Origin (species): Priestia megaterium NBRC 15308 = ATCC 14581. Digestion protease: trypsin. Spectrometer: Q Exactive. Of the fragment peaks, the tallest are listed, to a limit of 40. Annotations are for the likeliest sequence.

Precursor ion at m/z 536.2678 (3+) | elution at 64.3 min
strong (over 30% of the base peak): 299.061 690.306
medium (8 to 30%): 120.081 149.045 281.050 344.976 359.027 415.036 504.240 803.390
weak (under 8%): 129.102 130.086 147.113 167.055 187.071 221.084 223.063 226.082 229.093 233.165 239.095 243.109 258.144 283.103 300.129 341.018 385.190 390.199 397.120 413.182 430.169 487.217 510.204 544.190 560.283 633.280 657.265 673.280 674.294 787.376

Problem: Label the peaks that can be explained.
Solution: 147.113 = y1 | 390.199 = y3 | 504.240 = y4 | 633.280 = y5 | 690.306 = y6 | 803.390 = y7 | 560.283 = b5 | 129.102 = y1-H2O | 130.086 = y1-NH3 | 258.144 = y2-H2O | 487.217 = y4-NH3 | 673.280 = y6-NH3 | 674.294 = b6-NH3 | 787.376 = b7-NH3 | 233.165 = a2 | 300.129 = internal NQG | 120.081 = immonium F

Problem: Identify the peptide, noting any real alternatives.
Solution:
  LFNQGMILGENNEK - 99%